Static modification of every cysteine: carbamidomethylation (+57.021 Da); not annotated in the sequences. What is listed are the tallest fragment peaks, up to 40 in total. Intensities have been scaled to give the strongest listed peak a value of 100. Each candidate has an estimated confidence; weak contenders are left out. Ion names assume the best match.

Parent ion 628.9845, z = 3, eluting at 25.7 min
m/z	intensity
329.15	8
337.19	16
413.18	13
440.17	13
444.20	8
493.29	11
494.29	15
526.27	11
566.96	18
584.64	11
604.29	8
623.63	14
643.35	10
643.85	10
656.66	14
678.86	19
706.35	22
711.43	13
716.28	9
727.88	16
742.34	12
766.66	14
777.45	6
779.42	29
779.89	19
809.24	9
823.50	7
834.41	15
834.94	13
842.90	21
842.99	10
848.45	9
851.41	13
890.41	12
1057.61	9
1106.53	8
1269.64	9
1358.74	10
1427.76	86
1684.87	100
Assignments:
y8^2: 493.29
y11^2: 643.35
y12^2: 678.86
y13: 1427.76
y15: 1684.87
b3: 329.15
y15-NH3^2: 834.41
b4-H2O: 440.17
y11^2+i: 643.85
ID: AEQEAADNAYLKYAVTK
Probability correct: 0.90
PTMs: none
Chemical formula: C83H129N21O29
Explained intensity: 40%
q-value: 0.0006
Measured neutral mass: 1883.932 Da
Order not fixed by the main ion series: A1-E2, D7-A9, Y10-K17

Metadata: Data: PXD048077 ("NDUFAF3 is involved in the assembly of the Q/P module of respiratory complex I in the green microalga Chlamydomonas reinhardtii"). Organism of origin: Chlamydomonas reinhardtii. Conditions of this sample: material: purified mitochondria; extract: immunoprecipitation eluate. Digestion enzyme: trypsin. The mass spectrometer was Q Exactive.